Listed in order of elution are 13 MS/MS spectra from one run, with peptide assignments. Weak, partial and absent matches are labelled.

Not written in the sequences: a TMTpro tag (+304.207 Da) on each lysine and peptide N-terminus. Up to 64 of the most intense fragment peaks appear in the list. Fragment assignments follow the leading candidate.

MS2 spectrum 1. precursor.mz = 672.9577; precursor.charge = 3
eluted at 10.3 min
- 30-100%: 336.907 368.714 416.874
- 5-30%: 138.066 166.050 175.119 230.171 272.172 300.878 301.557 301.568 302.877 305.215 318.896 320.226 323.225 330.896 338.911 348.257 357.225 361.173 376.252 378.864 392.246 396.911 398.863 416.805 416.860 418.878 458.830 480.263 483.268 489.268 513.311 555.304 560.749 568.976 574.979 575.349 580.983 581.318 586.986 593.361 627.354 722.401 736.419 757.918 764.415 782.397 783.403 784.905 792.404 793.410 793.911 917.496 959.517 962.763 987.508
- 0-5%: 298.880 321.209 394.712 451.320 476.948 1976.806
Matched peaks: y1 at 175.119 | b1 at 376.252 | b2 at 513.311 | b4 at 627.354 | b5 at 764.415 | y3-H3PO4 at 357.225 | b8-H3PO4 at 987.508 | a1 at 348.257 | a5 at 736.419 | intact tag at 305.215
ID: AHGGHPGS[Phospho]PRGS[Phospho]LS[Phospho]R
Est. probability: 80%

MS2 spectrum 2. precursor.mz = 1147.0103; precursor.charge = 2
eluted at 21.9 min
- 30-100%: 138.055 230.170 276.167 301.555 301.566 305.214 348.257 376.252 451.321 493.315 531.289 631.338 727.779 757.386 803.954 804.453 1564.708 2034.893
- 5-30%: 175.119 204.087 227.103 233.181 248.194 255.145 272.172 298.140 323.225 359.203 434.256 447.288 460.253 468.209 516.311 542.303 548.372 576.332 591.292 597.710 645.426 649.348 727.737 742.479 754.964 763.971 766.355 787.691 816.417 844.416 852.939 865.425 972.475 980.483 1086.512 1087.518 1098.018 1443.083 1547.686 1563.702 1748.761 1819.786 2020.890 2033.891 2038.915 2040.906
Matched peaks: y1 at 175.119 | y2 at 272.172 | y3 at 359.203 | y4 at 460.253 | y5 at 531.289 | y7 at 757.386 | y8 at 844.416 | y9 at 972.475 | y10 at 1086.512 | y14 at 1563.702 | b1 at 376.252 | b2 at 447.288 | y2-NH3 at 255.145 | b3-H3PO4 at 516.311 | b4-H3PO4 at 631.338 | b6-H3PO4 at 816.417 | a1 at 348.257 | int PEA at 298.140 | intact tag at 305.214 | y10 M+1 at 1087.518 | y14 M+1 at 1564.708
ID: AAS[Phospho]DGQYENQSPEATSPR with an M+1 precursor
Est. probability: 95%
Protein match: Tensin-1 (Tns1, E9Q0S6)

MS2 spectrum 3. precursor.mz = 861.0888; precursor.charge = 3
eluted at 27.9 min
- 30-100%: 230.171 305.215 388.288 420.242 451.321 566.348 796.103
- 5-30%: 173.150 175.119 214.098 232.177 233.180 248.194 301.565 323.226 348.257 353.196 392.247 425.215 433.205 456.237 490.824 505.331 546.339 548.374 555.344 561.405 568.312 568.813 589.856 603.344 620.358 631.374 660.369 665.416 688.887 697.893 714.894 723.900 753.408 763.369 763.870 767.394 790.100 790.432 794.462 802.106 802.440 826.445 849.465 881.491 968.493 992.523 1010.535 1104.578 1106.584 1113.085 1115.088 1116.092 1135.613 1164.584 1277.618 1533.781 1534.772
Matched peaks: y1 at 175.119 | b1 at 392.247 | b2 at 505.331 | b3 at 620.358 | b5 at 849.465 | b8 at 1104.578 | y8-H3PO4 at 1135.613 | y8-H3PO4 2+ at 568.312 | b12-H2O 2+ at 881.491 | b15-H3PO4 2+ at 1010.535 | intact tag at 305.215 | y8-H3PO4 2+ M+1 at 568.813
ID: SIDTQTPGGADKGS[Phospho]NNSSR with an M+1 precursor
Est. probability: 40%
Not ruled out: SIDTQTPGGADKGSNNSS[Phospho]R with an M+1 precursor - 20%; SIDTQTPGGADKGSNNS[Phospho]SR with an M+1 precursor - 15%
The site of the modification is ambiguous.

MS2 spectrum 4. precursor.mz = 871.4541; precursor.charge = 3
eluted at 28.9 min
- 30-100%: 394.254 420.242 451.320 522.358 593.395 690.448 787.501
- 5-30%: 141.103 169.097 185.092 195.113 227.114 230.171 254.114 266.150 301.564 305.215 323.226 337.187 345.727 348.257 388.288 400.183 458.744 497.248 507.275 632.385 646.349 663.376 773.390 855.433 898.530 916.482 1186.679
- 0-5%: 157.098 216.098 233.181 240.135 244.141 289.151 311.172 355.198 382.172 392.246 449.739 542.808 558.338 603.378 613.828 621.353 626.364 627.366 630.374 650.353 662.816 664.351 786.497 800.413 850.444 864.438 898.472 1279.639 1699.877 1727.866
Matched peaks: y1 at 451.320 | y2 at 522.358 | y3 at 593.395 | y4 at 690.448 | y4 2+ at 345.727 | y5 at 787.501 | y5 2+ at 394.254 | y9 at 1186.679 | b1 at 420.242 | b9 2+ at 662.816 | y6-NH3 at 898.530 | b6-H3PO4 at 916.482 | b6-H3PO4 2+ at 458.744 | b7-H3PO4 2+ at 507.275 | b9-H3PO4 2+ at 613.828 | b10-H3PO4 2+ at 664.351 | a1 at 392.246 | int PA-CO at 141.103 | int PS-CO at 157.098 | int PA at 169.097 | int PS at 185.092 | int PP at 195.113 | int NT at 216.098 | int PAA at 240.135 | int PPA at 266.150 | int PVN at 311.172 | int PPAA at 337.187 | int NTPS at 400.183 | intact tag at 305.215
ID: N[Deamidated]S[Phospho]RPSSPVNTPSSQPPAAK with an M+1 precursor
Est. probability: 80%

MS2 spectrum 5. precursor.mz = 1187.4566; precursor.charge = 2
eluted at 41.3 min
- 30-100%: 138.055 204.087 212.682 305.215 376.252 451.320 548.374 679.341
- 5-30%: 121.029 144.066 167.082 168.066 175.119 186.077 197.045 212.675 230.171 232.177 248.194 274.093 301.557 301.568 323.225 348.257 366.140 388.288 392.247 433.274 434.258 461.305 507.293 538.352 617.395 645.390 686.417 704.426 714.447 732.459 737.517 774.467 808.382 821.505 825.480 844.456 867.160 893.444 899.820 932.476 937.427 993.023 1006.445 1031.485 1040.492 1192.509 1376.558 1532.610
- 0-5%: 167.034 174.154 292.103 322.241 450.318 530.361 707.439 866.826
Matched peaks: y1 at 451.320 | y2 at 548.374 | b1 at 376.252 | b2 at 507.293 | b4 at 679.341 | b5 at 808.382 | b6 at 937.427 | y2-H2O at 530.361 | y3-H3PO4 at 617.395 | y4-H3PO4 at 704.426 | b7-H3PO4 at 1006.445 | b9-H3PO4 at 1192.509 | a1 at 348.257 | intact tag at 305.215
ID: AMGDEES[Phospho]GES[Phospho]DSS[Phospho]PK
Est. probability: 90%
Protein match: Disks large-associated protein 2 (Dlgap2, Q8BJ42)

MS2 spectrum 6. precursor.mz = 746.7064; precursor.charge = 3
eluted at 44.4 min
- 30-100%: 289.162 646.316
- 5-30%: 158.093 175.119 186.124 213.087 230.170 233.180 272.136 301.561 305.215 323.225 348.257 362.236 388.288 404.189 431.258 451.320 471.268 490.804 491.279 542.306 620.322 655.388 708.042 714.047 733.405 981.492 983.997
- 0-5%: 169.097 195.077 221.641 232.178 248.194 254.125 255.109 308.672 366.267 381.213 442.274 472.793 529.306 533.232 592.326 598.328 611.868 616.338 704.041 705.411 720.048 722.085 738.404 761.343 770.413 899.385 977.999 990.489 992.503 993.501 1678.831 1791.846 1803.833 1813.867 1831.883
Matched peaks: y1 at 175.119 | y2 at 289.162 | y3 at 404.189 | y4 at 533.232 | y5 at 646.316 | y6 at 761.343 | b1 at 362.236 | b2 at 491.279 | b3 at 620.322 | b4 at 733.405 | b6 2+ at 611.868 | b7 2+ at 655.388 | y1-NH3 at 158.093 | y2-NH3 at 272.136 | a3 at 592.326 | a4 at 705.411 | intact tag at 305.215
ID: GEELGKSS[Phospho]DLEDNR with an M+1 precursor
Est. probability: 85%
Not ruled out: GEELGKS[Phospho]SDLEDNR with an M+1 precursor - 15%
The site of the modification is ambiguous.
Protein match: Signal-induced proliferation-associated 1-like protein 1 (Sipa1l1, Q8C0T5)

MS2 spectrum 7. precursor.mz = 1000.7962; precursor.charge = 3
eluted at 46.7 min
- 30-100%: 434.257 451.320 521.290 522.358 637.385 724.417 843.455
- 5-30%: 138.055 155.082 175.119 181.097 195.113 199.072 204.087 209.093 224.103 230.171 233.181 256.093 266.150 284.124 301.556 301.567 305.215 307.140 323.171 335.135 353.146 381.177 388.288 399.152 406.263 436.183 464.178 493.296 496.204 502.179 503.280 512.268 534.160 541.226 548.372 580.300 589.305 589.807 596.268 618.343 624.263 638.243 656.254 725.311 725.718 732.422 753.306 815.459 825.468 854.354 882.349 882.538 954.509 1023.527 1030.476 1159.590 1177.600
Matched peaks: y1 at 451.320 | y2 at 522.358 | y3 at 637.385 | y4 at 724.417 | y5 at 825.468 | y6 at 954.509 | b1 at 434.257 | b2 at 521.290 | b3 at 618.343 | b5 at 843.455 | y7-H3PO4 at 1023.527 | y7-H3PO4 2+ at 512.268 | y9-H3PO4 at 1177.600 | y9-H3PO4 2+ at 589.305 | b2-H2O at 503.280 | a1 at 406.263 | a2 at 493.296 | a5 at 815.459 | int PG at 155.082 | int PP at 195.113 | int PPA at 266.150 | int PAD at 284.124 | int PPQ at 323.171 | int PPAD at 381.177 | int PADD at 399.152 | int PPADD at 496.204 | intact tag at 305.215 | y9-H3PO4 2+ M+1 at 589.807
ID: ESPPQPPADDGAEEPGS[Phospho]ETSDAK with an M+1 precursor
Est. probability: 99%
Protein match: Microtubule-associated protein tau (Mapt, P10637)

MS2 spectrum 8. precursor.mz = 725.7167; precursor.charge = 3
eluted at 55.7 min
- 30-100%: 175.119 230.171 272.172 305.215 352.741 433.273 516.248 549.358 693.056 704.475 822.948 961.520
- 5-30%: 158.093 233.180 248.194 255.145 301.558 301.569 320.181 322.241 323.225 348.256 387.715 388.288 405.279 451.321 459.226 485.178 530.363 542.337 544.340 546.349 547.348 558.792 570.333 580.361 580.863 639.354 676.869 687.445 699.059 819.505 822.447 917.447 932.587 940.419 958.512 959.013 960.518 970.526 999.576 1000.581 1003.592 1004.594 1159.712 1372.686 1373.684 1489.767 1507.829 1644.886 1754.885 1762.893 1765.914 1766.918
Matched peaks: y1 at 175.119 | y2 at 272.172 | y3 at 704.475 | y3 2+ at 352.741 | y4 at 819.505 | y5 at 932.587 | y7 at 1159.712 | y7 2+ at 580.361 | b1 at 433.273 | b2 at 570.333 | y1-NH3 at 158.093 | y2-NH3 at 255.145 | y3-NH3 at 687.445 | y11-H3PO4 2+ at 822.447 | b3-H3PO4 at 639.354 | b3-H3PO4 2+ at 320.181 | b5-H3PO4 at 917.447 | b5-H3PO4 2+ at 459.226 | b6-H3PO4 2+ at 516.248 | b9-H3PO4 at 1372.686 | a1 at 405.279 | a2 at 542.337 | int KP at 530.363 | intact tag at 305.215 | y7 2+ M+1 at 580.863 | y11-H3PO4 2+ M+1 at 822.948 | b9-H3PO4 M+1 at 1373.684
ID: QHS[Phospho]YDNILDKPR with an M+1 precursor
Est. probability: 99%
Protein match: Glutamate receptor ionotropic, NMDA 2A (Grin2a, P35436)

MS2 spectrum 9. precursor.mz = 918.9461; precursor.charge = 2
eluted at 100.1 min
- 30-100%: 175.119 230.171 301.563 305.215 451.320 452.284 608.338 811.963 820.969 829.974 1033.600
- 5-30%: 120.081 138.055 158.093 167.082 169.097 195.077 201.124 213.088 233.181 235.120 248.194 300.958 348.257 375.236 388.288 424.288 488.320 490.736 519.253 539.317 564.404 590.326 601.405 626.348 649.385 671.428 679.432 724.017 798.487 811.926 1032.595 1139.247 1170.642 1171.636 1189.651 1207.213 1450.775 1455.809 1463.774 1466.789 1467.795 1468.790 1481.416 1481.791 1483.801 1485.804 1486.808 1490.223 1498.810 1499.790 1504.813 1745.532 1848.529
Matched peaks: y1 at 175.119 | y3 at 375.236 | y4 at 488.320 | y5 at 601.405 | b1 at 452.284 | b2 at 539.317 | y1-NH3 at 158.093 | y7-H3PO4 at 798.487 | y9-H3PO4 at 1032.595 | b3-H3PO4 at 608.338 | a1 at 424.288 | immonium F at 120.081 | intact tag at 305.215 | y9-H3PO4 M+1 at 1033.600
ID: FSS[Phospho]PHQS[Phospho]LLSIR with an M+1 precursor
Est. probability: 98%
Protein match: Sodium channel protein type 2 subunit alpha (Scn2a, B1AWN6)

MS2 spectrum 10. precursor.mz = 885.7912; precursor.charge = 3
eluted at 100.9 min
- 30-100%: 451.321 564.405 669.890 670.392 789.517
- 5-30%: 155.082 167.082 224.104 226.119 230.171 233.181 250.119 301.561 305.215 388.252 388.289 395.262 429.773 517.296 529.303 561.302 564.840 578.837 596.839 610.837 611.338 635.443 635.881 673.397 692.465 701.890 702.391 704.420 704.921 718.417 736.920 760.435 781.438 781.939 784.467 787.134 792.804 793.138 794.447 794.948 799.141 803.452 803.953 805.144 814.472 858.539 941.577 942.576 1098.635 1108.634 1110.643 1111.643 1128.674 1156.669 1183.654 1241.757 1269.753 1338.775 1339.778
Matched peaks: y1 at 451.321 | y2 at 564.405 | y3 at 635.443 | y4 at 692.465 | y5 at 789.517 | y5 2+ at 395.262 | b7 2+ at 561.302 | b8 2+ at 610.837 | y6-H3PO4 at 858.539 | y6-H3PO4 2+ at 429.773 | b2-CH4SO at 517.296 | b3-CH4SO at 673.397 | b8-CH4SO at 1156.669 | b9-CH4SO at 1269.753 | b10-H3PO4 2+ at 701.890 | int PGA at 226.119 | intact tag at 305.215 | b8 2+ M+1 at 611.338 | b10-H3PO4 2+ M+1 at 702.391
ID: M[Oxidation]ERPSISVIS[Phospho]PTS[Phospho]PGALK with an M+1 precursor
Est. probability: 95%
Protein match: Regulating synaptic membrane exocytosis protein 1 (Rims1, Q99NE5)

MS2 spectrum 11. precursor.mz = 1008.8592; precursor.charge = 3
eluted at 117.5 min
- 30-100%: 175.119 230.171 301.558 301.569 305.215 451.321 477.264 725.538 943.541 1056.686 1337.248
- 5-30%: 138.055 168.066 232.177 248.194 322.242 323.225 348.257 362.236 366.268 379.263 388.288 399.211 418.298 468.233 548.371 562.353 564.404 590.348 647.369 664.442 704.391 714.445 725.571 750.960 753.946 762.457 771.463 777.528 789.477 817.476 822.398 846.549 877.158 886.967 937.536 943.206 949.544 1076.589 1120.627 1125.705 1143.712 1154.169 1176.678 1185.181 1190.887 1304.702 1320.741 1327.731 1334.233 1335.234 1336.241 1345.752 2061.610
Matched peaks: y1 at 175.119 | y3 at 664.442 | y4 at 777.528 | b1 at 362.236 | b2 at 477.264 | b3 at 590.348 | b4 at 647.369 | b5 at 704.391 | b6 at 817.476 | b9 at 1076.589 | b11 at 1304.702 | y5-H3PO4 at 846.549 | y7-H3PO4 at 1056.686 | a3 at 562.353 | a6 at 789.477 | int NQR at 399.211 | intact tag at 305.215
ID: GDIGGLTSALDNQRS[Phospho]PLS[Phospho]LGKR with an M+1 precursor
Est. probability: 35%
Not ruled out: GDIGGLTS[Phospho]ALDNQRSPLS[Phospho]LGKR with an M+1 precursor - 35%; GDIGGLT[Phospho]SALDNQRSPLS[Phospho]LGKR with an M+1 precursor - 30%
The site of the modification is ambiguous.
Protein match: Voltage-dependent R-type calcium channel subunit alpha-1E (Cacna1e, Q61290)

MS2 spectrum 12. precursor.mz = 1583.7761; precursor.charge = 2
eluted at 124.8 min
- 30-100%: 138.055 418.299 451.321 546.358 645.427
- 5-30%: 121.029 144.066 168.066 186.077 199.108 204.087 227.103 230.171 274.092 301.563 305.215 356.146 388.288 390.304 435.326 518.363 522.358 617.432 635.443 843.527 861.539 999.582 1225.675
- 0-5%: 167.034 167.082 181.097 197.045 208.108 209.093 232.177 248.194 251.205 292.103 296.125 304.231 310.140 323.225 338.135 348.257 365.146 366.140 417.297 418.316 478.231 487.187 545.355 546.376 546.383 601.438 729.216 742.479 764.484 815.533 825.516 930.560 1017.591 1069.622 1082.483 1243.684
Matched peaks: y1 at 451.321 | y2 at 522.358 | y3 at 635.443 | y4 at 764.484 | y5 at 861.539 | b1 at 418.299 | b2 at 546.358 | b3 at 645.427 | b4 at 742.479 | b5 at 843.527 | b7 at 1069.622 | y6-H3PO4 at 930.560 | y7-H3PO4 at 1017.591 | y9-H3PO4 at 1243.684 | b5-H2O at 825.516 | a1 at 390.304 | a2 at 518.363 | a3 at 617.432 | a5 at 815.533 | int PT-H2O at 181.097 | int PT at 199.108 | int PE-H2O at 209.093 | int PE at 227.103 | int PEE-H2O at 338.135 | int PEE at 356.146 | int PEEM at 487.187 | intact tag at 305.215
ID: LQVPTPEEMSNLT[Phospho]PESS[Phospho]PELAK with an M+1 precursor
Est. probability: 60%
Not ruled out: LQVPTPEEMS[Phospho]NLTPESS[Phospho]PELAK with an M+1 precursor - 25%; LQVPTPEEMSNLT[Phospho]PES[Phospho]SPELAK with an M+1 precursor - 5%
The site of the modification is ambiguous.
Protein match: Serine/threonine-protein kinase BRSK2 (Brsk2, Q69Z98)

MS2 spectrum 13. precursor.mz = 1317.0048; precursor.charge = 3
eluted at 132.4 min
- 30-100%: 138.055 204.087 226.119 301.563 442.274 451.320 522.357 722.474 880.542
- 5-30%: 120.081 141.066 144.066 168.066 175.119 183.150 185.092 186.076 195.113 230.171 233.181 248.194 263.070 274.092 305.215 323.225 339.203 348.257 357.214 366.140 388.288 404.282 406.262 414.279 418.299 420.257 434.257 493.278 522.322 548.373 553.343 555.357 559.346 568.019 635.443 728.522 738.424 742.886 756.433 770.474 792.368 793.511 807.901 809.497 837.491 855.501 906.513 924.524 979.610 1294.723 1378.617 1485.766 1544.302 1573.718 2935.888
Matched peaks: y1 at 451.320 | y2 at 522.357 | y3 at 635.443 | y4 at 722.474 | y5 at 793.511 | y6 at 880.542 | y7 at 979.610 | y10 at 1294.723 | b1 at 442.274 | b2 at 555.357 | b4 at 756.433 | b5 at 855.501 | b4-H2O at 738.424 | b5-H2O at 837.491 | b6-H3PO4 at 924.524 | b12-H3PO4 2+ at 742.886 | a1 at 414.279 | int PQL at 339.203 | int ATLA at 357.214 | intact tag at 305.215
ID: HLSNVS[Phospho]STGSIDM[Oxidation]VDSPQLATLADEVSASLAK with an M+1 precursor
Est. probability: 35%
Not ruled out: HLSNVSS[Phospho]TGSIDM[Oxidation]VDSPQLATLADEVSASLAK with an M+1 precursor - 20%; HLSNVSSTGS[Phospho]IDM[Oxidation]VDSPQLATLADEVSASLAK with an M+1 precursor - 15%; HLSNVSST[Phospho]GSIDM[Oxidation]VDSPQLATLADEVSASLAK with an M+1 precursor - 10%
The site of the modification is ambiguous.

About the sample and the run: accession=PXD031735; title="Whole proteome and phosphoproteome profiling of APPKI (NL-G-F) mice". Species sampled: Mus musculus. Sample conditions: material: brain. Peptides were produced with trypsin as the protease. The fragmentation method was HCD, and the measurements were made on Q Exactive HF.